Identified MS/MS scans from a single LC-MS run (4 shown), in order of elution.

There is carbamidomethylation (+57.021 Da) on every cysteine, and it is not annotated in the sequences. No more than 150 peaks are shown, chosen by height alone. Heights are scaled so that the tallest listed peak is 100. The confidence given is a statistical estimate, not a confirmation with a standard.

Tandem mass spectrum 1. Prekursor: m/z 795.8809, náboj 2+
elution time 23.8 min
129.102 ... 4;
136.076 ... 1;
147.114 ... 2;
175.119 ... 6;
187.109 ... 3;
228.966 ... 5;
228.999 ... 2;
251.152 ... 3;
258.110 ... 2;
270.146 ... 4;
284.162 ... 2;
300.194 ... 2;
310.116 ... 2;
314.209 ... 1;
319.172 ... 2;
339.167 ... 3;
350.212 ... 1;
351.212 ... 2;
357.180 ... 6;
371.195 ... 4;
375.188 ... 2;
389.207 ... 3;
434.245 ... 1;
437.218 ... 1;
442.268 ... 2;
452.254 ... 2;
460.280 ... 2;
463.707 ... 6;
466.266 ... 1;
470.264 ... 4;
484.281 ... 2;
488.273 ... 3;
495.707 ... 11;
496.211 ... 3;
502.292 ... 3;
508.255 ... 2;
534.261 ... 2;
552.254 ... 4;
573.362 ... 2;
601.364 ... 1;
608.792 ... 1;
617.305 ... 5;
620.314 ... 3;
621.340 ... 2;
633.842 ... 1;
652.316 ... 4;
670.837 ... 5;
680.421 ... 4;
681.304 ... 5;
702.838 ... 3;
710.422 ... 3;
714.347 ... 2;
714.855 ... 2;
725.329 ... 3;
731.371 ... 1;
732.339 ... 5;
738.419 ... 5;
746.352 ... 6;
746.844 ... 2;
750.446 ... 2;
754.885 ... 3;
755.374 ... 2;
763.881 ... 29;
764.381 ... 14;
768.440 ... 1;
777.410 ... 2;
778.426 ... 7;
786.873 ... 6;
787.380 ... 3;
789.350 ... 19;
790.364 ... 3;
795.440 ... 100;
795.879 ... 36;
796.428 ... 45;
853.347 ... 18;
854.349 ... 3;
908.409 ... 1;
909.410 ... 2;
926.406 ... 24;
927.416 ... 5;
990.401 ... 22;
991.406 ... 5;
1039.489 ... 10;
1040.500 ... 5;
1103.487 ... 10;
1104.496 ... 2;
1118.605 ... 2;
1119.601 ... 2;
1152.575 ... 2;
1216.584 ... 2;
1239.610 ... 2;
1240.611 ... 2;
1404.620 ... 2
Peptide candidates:
#1 VSTSLLHGDM[+15.9949]SQGSR, confident, 99%
Modified residues: oxidation on M10 | Mass error: +0.3 ppm | Neutral mass: 1589.747 Da | Order not shown by the fragments: G8-D9, S11-Q12, G13-S14
Interpreted peaks: 175.119: y(1)+ | 187.109: b(2)+ | 251.152: int LH | 270.146: b(3)-H2O+ | 310.116: int HGD | 314.209: int SLL | 319.172: y(3)+ | 357.180: b(4)-H2O+ | 375.188: b(4)+ | 389.207: int STSL | 460.280: a(5)+ | 463.707: y(9)-CH4SO++ | 470.264: b(5)-H2O+ | 488.273: b(5)+ | 495.707: y(9)++ | 496.211: y(9)++ M+1 | 534.261: y(5)+ | 552.254: y(10)++ | 573.362: a(6)+ | 601.364: b(6)+ | 608.792: y(11)++ | 617.305: y(6)-CH4SO+ | 620.314: y(12)-CH4SO++ | 652.316: y(12)++ | 670.837: y(13)-CH4SO++ | 681.304: y(6)+ | 702.838: y(13)++ | 710.422: a(7)+ | 714.347: y(14)-CH4SO++ | 714.855: y(14)-CH4SO++ M+1 | 738.419: b(7)+ | 746.352: y(14)++ | 763.881: p-CH4SO++ | 764.381: p-CH4SO++ M+1 | 777.410: b(8)-H2O+ | 786.873: p-H2O++ | 787.380: p-H2O++ M+1 | 789.350: y(8)-CH4SO+ | 795.879: p++ | 853.347: y(8)+ | 854.349: y(8)+ M+1 | 926.406: y(9)-CH4SO+ | 927.416: y(9)-CH4SO+ M+1 | 990.401: y(9)+ | 991.406: y(9)+ M+1 | 1039.489: b(10)-H2O+ | 1040.500: b(10)-H2O+ M+1 | 1103.487: y(10)+ | 1104.496: y(10)+ M+1 | 1152.575: y(11)-CH4SO+ | 1216.584: y(11)+ | 1239.610: y(12)-CH4SO+ | 1240.611: y(12)-CH4SO+ M+1

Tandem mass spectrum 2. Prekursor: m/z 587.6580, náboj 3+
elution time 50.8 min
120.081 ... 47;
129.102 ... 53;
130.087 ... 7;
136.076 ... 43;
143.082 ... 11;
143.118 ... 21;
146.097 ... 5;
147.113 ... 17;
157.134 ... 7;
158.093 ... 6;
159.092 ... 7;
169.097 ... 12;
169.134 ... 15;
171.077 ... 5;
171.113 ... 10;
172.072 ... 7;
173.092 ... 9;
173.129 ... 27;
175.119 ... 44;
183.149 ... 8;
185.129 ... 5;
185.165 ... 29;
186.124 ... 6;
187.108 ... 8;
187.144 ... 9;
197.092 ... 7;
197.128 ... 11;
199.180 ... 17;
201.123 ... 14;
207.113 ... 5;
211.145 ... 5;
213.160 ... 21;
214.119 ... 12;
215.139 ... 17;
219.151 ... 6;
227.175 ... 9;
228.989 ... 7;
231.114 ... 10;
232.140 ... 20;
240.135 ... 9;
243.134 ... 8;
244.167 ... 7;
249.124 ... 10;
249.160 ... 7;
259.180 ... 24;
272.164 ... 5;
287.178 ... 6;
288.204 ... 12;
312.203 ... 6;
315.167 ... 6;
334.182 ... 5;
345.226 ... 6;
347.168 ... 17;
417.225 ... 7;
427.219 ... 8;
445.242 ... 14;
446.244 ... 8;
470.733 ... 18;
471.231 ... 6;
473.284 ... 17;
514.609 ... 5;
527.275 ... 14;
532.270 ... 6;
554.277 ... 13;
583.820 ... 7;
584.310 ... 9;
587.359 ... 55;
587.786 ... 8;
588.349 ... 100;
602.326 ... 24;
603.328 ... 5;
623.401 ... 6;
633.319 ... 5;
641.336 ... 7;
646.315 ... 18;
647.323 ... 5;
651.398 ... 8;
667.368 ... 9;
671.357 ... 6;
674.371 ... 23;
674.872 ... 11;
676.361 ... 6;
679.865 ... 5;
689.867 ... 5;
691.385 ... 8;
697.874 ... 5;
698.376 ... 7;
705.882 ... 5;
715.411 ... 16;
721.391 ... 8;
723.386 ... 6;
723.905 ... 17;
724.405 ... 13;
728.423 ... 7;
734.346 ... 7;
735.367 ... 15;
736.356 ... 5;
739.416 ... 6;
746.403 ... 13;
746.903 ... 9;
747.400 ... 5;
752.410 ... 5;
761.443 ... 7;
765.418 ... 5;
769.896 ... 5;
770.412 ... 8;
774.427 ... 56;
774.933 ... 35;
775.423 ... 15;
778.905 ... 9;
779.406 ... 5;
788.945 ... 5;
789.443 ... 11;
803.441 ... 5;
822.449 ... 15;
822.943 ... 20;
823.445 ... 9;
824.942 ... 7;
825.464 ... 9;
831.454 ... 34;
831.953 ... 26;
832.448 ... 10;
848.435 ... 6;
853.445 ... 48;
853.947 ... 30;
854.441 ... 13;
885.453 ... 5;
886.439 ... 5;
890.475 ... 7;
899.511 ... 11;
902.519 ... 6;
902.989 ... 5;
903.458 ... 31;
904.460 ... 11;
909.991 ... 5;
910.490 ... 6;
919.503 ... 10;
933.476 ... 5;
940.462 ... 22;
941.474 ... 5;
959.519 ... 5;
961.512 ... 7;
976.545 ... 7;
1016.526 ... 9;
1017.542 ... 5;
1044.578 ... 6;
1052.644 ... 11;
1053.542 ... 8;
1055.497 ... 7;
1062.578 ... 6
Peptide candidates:
#1 VNTVFRDTLLEQAVR, confident, 99%
Modified residues: none | Mass error: -3.4 ppm | Neutral mass: 1759.952 Da | Order not shown by the fragments: F5-R6, D7-T8, A13-V14
Interpreted peaks: 120.081: imm(F) | 158.093: y(1)-NH3+ | 175.119: y(1)+ | 186.124: a(2)+ | 197.092: b(2)-NH3+ | 214.119: b(2)+ | 315.167: b(3)+ | 345.226: y(3)+ | 473.284: y(4)+ | 584.310: y(5)-H2O+ | 602.326: y(5)+ | 603.328: y(5)+ M+1 | 674.371: y(11)++ | 674.872: y(11)++ M+1 | 715.411: y(6)+ | 723.905: y(12)++ | 724.405: y(12)++ M+1 | 774.427: y(13)++ | 774.933: y(13)++ M+1 | 822.449: y(14)-H2O++ | 822.943: y(14)-NH3++ | 823.445: y(14)-NH3++ M+1 | 831.454: y(14)++ | 831.953: y(14)++ M+1 | 832.448: y(14)++ M+2 | 933.476: b(8)+ | 1044.578: y(9)+
Probable co-eluting peptide: LGNRPLLSEEREPLVDVIEKNDEIR (5+), giving 171.113: b(2)+ | 288.204: y(2)+ | 532.270: y(4)+ | 646.315: y(5)+ | 651.398: b(6)+ | 903.458: y(7)+

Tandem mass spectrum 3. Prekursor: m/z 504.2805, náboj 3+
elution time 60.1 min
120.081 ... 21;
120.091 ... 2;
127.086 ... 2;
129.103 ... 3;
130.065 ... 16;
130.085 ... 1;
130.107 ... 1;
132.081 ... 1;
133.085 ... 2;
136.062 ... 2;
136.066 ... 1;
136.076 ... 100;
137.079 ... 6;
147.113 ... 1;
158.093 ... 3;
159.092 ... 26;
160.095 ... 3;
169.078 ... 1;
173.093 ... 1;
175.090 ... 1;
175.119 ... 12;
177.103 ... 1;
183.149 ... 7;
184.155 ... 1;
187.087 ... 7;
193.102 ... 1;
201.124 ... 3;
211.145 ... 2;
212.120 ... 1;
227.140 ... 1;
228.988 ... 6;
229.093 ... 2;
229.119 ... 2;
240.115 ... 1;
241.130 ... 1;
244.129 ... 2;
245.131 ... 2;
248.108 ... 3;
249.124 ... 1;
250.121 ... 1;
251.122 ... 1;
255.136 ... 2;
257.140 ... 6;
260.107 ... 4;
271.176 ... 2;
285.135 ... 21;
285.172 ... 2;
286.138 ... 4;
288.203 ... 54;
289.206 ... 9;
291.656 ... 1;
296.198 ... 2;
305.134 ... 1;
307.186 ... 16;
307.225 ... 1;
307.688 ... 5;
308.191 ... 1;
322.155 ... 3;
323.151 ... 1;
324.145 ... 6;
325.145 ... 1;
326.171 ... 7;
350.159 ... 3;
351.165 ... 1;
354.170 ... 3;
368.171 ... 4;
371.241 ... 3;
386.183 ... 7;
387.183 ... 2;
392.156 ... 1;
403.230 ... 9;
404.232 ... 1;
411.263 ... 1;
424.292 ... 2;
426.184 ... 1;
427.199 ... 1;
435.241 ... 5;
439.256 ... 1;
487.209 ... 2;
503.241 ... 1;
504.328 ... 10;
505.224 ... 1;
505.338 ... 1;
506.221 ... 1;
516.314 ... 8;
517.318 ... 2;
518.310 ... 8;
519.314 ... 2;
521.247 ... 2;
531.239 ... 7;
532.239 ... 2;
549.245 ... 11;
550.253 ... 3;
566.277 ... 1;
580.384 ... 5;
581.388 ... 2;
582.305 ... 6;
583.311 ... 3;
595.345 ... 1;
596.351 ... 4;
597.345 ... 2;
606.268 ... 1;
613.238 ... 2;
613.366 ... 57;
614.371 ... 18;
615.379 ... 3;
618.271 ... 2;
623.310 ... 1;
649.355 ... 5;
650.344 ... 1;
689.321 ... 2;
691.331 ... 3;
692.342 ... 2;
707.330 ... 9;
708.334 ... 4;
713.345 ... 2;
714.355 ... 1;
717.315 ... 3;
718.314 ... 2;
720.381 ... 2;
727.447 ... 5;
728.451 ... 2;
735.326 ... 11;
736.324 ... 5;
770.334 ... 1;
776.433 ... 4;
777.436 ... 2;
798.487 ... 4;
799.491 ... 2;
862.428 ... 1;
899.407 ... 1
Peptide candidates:
#1 KPVVVGFAMFLM[+15.9949]R, fairly confident, 90%
Modified residues: oxidation on M12 | Mass error: -0.2 ppm | Neutral mass: 1509.820 Da | Order not shown by the fragments: K1-V4, V5-G6
Interpreted peaks: 120.081: imm(F) | 158.093: y(1)-NH3+ | 175.119: y(1)+ | 291.656: y(4)++ | 305.134: y(2)-NH3+ | 322.155: y(2)+ | 371.241: y(3)-CH4SO+ | 424.292: b(4)+ | 435.241: y(3)+ | 518.310: y(4)-CH4SO+ | 519.314: y(4)-CH4SO+ M+1 | 580.384: b(6)+ | 581.388: b(6)+ M+1 | 582.305: y(4)+ | 583.311: y(4)+ M+1 | 595.345: b(11)++ | 713.345: y(5)+ | 720.381: y(6)-CH4SO+ | 727.447: b(7)+ | 728.451: b(7)+ M+1 | 798.487: b(8)+ | 799.491: b(8)+ M+1
Probable co-eluting peptide: HFTYWYPLDLR (3+), giving 285.135: b(2)+ | 288.203: y(2)+ | 386.183: b(3)+ | 403.230: y(3)+ | 516.314: y(4)+ | 549.245: b(4)+ | 613.366: y(5)+ | 735.326: b(5)+ | 776.433: y(6)+

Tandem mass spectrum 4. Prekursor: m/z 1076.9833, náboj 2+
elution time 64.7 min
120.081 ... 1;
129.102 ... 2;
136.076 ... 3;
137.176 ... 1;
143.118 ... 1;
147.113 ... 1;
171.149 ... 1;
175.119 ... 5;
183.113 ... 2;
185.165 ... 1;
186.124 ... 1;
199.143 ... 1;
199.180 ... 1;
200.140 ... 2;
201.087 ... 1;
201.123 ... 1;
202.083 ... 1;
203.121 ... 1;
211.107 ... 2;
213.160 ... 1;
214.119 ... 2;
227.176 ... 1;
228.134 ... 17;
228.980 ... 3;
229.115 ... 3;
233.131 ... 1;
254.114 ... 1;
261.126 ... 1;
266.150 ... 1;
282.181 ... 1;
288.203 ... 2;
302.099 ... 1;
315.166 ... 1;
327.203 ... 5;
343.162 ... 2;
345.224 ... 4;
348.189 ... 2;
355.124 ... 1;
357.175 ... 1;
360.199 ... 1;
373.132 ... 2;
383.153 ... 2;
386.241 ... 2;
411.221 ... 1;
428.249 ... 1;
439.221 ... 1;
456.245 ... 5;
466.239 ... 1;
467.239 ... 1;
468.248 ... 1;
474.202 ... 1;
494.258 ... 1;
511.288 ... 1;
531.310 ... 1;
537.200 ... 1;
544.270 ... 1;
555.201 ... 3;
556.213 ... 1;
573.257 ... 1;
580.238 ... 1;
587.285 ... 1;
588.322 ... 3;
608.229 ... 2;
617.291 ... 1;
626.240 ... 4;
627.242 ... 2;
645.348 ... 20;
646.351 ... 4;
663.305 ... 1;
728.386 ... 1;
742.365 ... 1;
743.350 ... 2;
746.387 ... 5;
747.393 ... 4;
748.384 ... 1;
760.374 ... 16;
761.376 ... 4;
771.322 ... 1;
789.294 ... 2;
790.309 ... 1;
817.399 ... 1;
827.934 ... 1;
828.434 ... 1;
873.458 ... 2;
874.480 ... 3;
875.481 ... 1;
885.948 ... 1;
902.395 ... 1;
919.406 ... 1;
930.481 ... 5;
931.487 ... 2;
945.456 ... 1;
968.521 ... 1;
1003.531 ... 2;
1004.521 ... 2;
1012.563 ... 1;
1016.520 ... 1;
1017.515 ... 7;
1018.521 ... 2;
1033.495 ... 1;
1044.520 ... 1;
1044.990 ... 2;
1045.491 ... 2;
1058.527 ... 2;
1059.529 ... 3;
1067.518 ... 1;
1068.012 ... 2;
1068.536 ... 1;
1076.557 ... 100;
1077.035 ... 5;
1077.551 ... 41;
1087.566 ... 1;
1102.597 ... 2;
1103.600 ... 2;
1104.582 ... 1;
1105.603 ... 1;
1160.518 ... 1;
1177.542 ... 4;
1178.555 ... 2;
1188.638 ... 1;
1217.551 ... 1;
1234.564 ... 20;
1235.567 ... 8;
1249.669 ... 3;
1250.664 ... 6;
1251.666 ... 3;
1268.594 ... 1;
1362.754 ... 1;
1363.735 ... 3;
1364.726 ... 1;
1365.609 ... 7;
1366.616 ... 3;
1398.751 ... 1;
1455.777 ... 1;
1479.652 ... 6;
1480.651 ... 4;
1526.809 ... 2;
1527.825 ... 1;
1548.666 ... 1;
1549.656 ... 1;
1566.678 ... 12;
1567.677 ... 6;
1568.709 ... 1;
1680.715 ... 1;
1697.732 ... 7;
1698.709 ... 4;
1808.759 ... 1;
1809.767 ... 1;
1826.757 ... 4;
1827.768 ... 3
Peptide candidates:
#1 LNVEMSNMGCSGIDGGWGLR, confident, 99%
Modified residues: only the fixed ones | Mass error: +1.0 ppm | Neutral mass: 2151.952 Da | Order not shown by the fragments: L1-N2, G16-W17
Interpreted peaks: 175.119: y(1)+ | 186.124: int NV-CO | 200.140: a(2)+ | 202.083: int SN | 211.107: b(2)-NH3+ | 214.119: int NV | 228.134: b(2)+ | 288.203: y(2)+ | 327.203: b(3)+ | 343.162: int NVE | 345.224: y(3)+ | 428.249: a(4)+ | 439.221: b(4)-NH3+ | 456.245: b(4)+ | 474.202: int NVEM | 587.285: b(5)+ | 588.322: y(5)+ | 645.348: y(6)+ | 646.351: y(6)+ M+1 | 742.365: y(7)-H2O+ | 743.350: y(7)-NH3+ | 760.374: y(7)+ | 761.376: y(7)+ M+1 | 873.458: y(8)+ | 919.406: b(8)+ | 930.481: y(9)+ | 931.487: y(9)+ M+1 | 1017.515: y(10)+ | 1018.521: y(10)+ M+1 | 1160.518: y(11)-NH3+ | 1177.542: y(11)+ | 1178.555: y(11)+ M+1 | 1234.564: y(12)+ | 1235.567: y(12)+ M+1 | 1365.609: y(13)+ | 1366.616: y(13)+ M+1 | 1479.652: y(14)+ | 1480.651: y(14)+ M+1 | 1548.666: y(15)-H2O+ | 1566.678: y(15)+ | 1567.677: y(15)+ M+1 | 1697.732: y(16)+ | 1826.757: y(17)+ | 1827.768: y(17)+ M+1

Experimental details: Experimental condition: organism: Metallosphaera javensis; material: whole cells; treatment: none (host monoculture). The enzyme used for digestion was trypsin. Instrument: Orbitrap Exploris 480, HCD.